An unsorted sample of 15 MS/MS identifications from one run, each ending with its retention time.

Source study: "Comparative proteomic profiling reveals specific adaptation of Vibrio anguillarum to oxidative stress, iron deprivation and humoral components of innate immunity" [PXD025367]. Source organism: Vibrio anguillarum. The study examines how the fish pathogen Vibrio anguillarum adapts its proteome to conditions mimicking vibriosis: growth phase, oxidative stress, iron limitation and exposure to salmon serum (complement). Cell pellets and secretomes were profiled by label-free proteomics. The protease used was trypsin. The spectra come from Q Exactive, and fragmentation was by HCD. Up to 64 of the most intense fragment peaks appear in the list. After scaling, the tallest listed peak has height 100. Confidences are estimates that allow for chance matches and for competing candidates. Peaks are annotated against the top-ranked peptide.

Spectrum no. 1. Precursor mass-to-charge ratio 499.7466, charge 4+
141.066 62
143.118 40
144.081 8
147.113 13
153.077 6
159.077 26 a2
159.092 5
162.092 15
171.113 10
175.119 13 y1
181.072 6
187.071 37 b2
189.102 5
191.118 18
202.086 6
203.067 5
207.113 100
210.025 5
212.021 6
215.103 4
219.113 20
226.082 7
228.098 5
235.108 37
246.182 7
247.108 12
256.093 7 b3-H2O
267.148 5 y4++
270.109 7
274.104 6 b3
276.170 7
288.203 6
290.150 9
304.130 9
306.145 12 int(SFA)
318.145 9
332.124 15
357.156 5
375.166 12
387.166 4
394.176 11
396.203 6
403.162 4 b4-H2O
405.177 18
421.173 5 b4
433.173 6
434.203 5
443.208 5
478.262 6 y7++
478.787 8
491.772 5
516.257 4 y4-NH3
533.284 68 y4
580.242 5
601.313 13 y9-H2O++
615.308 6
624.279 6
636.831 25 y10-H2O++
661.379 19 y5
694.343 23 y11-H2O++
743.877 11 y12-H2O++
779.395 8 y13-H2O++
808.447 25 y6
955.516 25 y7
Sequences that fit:
1. ADSFAVDATYFFKPNFR [99%]
Retention time: 28.9 min

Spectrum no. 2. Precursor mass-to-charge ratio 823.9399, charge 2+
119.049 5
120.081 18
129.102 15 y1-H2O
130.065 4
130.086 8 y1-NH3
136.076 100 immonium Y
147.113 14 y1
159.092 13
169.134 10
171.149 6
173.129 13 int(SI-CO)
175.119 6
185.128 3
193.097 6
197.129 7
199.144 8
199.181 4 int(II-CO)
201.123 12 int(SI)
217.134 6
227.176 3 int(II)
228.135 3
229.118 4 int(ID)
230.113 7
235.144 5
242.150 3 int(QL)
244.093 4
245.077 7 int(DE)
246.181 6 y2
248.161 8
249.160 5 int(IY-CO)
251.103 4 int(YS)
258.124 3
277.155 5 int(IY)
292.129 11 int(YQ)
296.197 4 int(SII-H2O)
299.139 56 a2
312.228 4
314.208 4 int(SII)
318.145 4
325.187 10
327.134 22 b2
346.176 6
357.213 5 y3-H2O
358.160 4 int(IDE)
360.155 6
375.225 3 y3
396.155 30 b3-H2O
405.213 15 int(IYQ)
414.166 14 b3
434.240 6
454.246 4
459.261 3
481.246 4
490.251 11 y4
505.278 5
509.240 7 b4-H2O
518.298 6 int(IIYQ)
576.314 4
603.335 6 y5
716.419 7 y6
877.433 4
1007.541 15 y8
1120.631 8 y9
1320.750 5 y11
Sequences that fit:
1. YYSIIYQLIDEVK [99%]
Probable co-eluting peptide: GYPVQSIEDPFDQDDWAAWTK [z=3] - 248.161 y2, 318.145 b3, 434.240 y3, 505.278 y4, 576.314 y5
Retention time: 56.8 min

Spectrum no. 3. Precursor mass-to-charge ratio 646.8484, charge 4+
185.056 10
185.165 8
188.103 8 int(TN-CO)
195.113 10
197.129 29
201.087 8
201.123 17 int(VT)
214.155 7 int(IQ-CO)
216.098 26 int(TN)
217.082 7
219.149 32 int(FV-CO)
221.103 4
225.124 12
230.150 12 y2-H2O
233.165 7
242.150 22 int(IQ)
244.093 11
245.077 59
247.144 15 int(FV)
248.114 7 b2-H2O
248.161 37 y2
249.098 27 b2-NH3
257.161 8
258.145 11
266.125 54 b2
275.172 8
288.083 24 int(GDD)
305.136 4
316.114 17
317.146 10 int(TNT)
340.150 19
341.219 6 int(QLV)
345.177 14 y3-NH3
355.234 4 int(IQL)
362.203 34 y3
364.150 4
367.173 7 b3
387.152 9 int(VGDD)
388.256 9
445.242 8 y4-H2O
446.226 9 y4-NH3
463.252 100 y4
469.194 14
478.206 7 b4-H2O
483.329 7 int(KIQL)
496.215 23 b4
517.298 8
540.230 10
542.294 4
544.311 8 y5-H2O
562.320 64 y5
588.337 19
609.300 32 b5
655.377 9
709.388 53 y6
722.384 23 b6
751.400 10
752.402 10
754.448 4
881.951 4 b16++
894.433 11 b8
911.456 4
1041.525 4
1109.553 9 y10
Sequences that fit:
1. HQTELLGDKIQLVGDDLFVTNTK [99%]
Retention time: 35.3 min

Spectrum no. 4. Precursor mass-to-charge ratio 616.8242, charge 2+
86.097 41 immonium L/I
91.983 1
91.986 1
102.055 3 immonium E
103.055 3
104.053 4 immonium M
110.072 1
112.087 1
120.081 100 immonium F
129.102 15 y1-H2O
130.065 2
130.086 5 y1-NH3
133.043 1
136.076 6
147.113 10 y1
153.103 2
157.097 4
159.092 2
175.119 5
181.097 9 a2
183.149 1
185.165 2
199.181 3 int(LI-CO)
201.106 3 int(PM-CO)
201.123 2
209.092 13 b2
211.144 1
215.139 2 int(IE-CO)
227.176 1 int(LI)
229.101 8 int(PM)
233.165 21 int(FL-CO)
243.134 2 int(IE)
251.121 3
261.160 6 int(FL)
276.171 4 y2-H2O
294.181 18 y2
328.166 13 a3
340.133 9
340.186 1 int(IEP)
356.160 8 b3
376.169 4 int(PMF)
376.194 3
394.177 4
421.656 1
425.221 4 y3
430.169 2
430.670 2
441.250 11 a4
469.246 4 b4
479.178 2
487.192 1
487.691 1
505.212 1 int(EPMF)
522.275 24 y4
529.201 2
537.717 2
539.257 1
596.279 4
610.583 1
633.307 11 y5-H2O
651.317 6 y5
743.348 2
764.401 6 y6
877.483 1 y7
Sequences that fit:
1. [Gln->pyro-Glu]-QPFLIEPMFK [99%]
Retention time: 63.0 min

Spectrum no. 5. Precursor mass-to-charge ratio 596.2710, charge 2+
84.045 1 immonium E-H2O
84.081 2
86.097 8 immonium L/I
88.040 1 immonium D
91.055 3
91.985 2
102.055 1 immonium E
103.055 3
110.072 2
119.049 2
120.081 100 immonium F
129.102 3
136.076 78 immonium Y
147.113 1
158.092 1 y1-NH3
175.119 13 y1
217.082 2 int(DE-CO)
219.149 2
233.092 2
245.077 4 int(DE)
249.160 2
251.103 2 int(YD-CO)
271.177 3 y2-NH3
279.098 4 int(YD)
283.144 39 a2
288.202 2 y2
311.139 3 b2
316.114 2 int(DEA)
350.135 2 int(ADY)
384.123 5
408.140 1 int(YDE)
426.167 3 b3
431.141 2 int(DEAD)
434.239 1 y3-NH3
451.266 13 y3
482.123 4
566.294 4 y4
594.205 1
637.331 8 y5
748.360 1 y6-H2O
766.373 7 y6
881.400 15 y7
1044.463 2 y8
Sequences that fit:
1. FYDEADYIR [99%]
Retention time: 21.2 min

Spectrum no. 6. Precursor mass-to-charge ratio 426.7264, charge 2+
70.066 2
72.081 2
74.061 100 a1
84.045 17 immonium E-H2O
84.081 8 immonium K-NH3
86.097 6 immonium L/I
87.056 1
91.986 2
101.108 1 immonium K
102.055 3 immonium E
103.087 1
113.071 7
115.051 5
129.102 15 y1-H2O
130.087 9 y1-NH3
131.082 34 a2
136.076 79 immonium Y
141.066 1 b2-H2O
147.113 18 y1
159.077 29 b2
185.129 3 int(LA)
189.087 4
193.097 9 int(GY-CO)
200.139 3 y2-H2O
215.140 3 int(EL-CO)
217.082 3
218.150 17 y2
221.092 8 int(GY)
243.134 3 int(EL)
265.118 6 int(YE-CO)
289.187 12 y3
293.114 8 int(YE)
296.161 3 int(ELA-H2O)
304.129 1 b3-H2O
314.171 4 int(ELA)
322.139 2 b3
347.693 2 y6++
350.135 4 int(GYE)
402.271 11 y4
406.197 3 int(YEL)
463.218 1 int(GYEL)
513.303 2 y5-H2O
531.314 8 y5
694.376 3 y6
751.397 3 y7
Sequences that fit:
1. TGYELAAK [99%]
Retention time: 13.4 min

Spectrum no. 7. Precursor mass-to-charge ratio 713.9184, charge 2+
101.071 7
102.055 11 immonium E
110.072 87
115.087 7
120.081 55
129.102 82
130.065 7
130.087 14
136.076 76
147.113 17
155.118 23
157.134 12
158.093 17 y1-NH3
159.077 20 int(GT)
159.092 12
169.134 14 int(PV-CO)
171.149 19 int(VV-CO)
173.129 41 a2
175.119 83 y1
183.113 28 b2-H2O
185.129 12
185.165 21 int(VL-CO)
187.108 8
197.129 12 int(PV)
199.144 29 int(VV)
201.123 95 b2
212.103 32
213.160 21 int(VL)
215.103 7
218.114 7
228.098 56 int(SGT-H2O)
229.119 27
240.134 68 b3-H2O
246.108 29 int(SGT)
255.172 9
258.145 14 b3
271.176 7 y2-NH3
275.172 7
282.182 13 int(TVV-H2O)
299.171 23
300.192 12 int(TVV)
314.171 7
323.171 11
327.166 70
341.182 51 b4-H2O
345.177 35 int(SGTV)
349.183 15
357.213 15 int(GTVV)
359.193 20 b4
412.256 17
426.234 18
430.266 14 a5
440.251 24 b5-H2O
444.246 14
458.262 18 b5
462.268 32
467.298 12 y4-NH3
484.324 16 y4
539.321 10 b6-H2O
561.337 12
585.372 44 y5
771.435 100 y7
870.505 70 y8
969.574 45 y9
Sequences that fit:
1. LSGTVVVGETPVLR [99%]
Retention time: 26.2 min

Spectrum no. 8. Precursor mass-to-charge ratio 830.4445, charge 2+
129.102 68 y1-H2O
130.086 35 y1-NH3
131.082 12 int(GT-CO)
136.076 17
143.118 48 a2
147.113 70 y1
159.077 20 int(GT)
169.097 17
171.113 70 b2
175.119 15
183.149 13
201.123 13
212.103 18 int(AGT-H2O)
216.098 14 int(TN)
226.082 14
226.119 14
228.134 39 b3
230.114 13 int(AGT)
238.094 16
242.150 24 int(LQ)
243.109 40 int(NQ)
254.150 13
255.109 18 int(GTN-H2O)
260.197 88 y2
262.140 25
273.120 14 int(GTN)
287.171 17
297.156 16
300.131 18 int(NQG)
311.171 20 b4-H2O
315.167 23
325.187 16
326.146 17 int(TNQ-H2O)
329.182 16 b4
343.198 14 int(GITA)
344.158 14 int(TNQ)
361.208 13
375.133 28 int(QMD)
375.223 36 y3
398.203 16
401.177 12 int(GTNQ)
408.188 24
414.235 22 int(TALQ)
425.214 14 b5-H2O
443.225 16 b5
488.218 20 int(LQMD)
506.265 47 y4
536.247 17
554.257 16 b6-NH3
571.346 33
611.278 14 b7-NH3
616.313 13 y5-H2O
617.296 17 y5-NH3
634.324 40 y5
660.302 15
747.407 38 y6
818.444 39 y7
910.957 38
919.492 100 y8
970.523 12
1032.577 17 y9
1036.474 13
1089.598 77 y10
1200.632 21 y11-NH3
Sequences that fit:
1. VAGTNQGITALQMDIK [99%]
Retention time: 27.4 min

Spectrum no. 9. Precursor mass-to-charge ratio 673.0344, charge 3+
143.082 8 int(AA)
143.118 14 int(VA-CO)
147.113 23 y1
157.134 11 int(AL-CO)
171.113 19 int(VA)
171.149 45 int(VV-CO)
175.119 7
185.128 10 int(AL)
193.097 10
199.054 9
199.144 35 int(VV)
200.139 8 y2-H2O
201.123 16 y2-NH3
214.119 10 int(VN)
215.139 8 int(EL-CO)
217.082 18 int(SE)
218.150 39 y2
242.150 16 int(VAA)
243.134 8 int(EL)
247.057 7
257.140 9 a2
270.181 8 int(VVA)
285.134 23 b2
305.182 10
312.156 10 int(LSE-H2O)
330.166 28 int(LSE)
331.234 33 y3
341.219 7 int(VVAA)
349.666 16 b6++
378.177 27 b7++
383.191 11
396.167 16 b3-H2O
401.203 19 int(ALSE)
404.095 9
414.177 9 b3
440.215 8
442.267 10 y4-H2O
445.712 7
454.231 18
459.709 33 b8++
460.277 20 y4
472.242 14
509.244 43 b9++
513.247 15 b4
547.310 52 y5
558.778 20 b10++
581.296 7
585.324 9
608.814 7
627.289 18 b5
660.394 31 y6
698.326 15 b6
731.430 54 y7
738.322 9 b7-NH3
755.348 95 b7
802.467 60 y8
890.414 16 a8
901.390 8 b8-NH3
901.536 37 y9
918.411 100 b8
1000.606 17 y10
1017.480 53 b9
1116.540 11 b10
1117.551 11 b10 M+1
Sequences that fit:
1. HFEVNAGYVVVAALSELAK [99%]
Retention time: 57.3 min

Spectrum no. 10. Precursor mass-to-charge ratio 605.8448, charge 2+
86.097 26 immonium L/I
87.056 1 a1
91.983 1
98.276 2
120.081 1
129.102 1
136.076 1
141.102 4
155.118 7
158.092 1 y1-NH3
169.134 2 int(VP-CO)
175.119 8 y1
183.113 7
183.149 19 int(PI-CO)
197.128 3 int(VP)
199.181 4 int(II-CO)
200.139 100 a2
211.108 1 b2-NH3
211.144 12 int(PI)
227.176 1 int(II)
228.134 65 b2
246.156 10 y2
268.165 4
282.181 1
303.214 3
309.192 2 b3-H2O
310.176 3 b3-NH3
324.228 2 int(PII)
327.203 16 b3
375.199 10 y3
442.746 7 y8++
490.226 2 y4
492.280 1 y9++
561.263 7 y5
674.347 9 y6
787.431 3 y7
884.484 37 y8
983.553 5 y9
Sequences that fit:
1. NIVPIIADEAR [99%]
Retention time: 26.6 min

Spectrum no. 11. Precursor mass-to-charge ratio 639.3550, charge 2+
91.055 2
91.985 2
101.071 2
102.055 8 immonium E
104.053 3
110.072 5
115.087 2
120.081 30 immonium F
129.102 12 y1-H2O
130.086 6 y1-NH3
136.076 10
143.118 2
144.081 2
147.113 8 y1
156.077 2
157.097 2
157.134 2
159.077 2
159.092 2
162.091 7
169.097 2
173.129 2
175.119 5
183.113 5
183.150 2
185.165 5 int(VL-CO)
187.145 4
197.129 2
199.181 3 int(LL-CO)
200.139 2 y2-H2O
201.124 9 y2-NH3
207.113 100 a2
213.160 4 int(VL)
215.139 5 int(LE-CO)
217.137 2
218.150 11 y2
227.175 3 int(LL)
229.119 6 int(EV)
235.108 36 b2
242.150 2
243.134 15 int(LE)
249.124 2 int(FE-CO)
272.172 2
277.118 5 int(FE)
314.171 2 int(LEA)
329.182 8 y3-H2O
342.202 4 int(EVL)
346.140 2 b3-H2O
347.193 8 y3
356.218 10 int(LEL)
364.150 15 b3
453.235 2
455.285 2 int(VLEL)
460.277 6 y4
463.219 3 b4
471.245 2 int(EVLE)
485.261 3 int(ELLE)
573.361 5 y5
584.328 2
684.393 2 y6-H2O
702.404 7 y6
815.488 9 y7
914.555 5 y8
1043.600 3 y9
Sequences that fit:
1. SFEVLELLEAK [99%]
Retention time: 50.1 min

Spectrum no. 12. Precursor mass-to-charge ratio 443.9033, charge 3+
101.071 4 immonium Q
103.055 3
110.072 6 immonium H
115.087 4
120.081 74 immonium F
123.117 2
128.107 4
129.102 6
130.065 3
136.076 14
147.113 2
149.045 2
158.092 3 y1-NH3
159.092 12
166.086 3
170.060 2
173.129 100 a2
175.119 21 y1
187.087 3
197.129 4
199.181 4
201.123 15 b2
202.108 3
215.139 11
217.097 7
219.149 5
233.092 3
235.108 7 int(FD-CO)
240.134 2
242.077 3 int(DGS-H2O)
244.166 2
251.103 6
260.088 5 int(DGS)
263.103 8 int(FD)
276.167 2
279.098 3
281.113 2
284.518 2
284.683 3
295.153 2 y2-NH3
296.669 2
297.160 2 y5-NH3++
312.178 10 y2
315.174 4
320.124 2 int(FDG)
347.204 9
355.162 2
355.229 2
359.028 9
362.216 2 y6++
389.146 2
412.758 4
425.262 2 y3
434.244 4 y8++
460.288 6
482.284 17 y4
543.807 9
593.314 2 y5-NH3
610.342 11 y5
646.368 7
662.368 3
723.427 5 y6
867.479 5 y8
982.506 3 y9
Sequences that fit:
1. SLFDGSLQGIHR [99%]
Retention time: 23.3 min

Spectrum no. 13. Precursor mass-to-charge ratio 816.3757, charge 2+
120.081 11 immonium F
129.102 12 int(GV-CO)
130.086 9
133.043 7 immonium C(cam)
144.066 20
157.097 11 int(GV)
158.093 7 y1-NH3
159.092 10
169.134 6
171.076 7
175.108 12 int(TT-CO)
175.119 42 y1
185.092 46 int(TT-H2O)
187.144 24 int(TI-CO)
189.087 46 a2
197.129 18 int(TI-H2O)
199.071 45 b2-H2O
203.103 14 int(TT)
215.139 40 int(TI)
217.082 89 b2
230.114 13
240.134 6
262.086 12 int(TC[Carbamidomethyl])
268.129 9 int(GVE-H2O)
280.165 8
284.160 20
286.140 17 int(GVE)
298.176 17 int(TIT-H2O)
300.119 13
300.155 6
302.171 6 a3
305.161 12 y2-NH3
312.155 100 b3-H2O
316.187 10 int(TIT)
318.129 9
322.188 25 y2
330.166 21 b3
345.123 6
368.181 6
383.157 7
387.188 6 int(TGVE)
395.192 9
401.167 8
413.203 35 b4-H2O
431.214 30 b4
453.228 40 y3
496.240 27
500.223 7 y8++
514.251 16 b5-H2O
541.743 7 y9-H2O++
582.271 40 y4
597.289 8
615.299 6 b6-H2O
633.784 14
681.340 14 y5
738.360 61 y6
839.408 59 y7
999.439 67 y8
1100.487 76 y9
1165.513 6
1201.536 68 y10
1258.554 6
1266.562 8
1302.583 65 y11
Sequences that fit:
1. DTITTTC[Carbamidomethyl]TGVEMFR [99%]
Retention time: 29.5 min

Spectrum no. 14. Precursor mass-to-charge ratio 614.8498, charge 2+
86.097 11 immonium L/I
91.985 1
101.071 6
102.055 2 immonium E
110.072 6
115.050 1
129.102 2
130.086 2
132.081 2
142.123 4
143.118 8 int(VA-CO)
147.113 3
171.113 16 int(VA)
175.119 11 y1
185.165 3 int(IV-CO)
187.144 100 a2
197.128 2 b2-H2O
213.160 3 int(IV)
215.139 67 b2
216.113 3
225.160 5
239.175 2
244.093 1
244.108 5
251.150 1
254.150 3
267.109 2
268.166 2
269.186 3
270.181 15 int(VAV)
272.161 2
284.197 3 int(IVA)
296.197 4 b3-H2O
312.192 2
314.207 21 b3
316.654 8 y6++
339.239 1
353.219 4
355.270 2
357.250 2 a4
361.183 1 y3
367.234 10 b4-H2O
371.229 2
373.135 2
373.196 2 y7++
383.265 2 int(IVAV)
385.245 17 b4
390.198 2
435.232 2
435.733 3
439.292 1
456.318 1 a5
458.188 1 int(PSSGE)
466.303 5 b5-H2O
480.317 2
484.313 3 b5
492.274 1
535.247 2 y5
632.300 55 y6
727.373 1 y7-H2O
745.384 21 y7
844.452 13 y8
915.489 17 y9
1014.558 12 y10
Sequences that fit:
1. TIVAVLPSSGER [99%]
Retention time: 21.4 min

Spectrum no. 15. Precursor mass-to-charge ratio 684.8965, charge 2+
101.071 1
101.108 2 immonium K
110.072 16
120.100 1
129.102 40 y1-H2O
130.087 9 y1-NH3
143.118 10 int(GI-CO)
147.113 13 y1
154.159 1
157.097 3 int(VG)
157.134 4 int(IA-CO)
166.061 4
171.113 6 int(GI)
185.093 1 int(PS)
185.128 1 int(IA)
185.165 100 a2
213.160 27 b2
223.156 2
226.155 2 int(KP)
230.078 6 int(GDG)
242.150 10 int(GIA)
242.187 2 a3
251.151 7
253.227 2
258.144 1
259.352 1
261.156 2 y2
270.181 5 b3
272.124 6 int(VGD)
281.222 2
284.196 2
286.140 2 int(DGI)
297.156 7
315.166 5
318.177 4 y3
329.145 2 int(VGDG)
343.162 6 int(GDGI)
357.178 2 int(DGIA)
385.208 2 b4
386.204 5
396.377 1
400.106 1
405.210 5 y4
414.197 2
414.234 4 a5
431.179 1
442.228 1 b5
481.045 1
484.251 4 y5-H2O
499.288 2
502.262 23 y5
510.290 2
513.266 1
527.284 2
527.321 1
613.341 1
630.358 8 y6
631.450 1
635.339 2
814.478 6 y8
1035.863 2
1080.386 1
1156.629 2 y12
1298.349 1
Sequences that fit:
1. IVGDGIAIKPSGNK [99%]
Retention time: 14.5 min